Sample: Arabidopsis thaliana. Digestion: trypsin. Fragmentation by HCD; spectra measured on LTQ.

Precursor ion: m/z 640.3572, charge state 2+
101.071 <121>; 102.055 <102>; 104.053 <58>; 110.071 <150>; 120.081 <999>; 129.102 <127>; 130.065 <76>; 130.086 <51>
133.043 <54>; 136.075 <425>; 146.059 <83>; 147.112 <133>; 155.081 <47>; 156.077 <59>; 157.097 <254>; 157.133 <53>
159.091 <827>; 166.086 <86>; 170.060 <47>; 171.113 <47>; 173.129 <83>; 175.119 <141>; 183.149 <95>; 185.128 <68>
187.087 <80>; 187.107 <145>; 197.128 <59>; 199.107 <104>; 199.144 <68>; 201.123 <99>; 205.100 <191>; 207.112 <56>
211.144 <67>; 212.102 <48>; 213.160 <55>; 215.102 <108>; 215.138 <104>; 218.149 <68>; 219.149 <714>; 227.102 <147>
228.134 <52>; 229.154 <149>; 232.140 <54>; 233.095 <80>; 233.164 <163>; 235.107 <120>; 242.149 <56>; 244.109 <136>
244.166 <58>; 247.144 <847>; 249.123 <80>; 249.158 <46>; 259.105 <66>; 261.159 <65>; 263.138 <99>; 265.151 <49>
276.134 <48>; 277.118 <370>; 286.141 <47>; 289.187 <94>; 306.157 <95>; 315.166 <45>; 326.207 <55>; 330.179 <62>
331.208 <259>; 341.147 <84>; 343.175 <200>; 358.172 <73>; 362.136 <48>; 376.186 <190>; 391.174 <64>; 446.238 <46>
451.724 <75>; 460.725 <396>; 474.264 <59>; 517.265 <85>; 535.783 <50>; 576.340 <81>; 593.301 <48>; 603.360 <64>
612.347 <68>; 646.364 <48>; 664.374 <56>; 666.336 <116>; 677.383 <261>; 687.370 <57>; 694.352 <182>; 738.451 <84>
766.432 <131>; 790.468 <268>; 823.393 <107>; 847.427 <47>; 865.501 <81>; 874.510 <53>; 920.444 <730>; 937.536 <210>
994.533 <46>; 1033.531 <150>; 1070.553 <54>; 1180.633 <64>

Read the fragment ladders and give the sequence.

Since the precursor at m/z 640.3572 has charge 2+, its neutral mass is 1278.700 Da.

From the C-terminus, the y series, with water plus one proton (19.018) as its origin:
y1 147.112: +128.094 = K
y2 218.149: +71.037 = A
y3 289.187: +71.038 = A
y 576.340: +287.153 = possibly M + R
y 677.383: +101.043 = T
y 790.468: +113.085 = L/I
y 937.536: +147.068 = F
y 1180.633: +243.097 = possibly D + Q, or E + N, or G + W
From the end of the y ladder to the whole peptide (MH+): 99.07 = V

b series, reading in from the N-terminus, initial value a proton (1.007):
b 157.097: +156.090 = possibly R, or G + V
b 343.175: +186.078 = W

Between the cleavages of b 157.097 and y 1180.633, by the precursor mass: 57.02 = G

Combined: VGWFLT[287.153]AAK. These steps give only the mass of each gap. Any L could be I.

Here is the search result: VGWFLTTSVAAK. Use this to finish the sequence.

The gap of 287.153 is TSV, calculated 287.148.
Peptide mass: 1278.697 Da (calculated).

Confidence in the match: 99%
Assignments: 120.08: imm. F; 129.10: a2; 130.09: y1-NH3; 147.11: y1; 157.10: b2; 159.09: imm. W; 201.12: y2-NH3; 218.15: y2; 242.15: int VAA; 289.19: y3; 343.18: b3; 391.17: int GWF; 576.34: y6; 677.38: y7; 790.47: y8; 937.54: y9; 1180.63: y11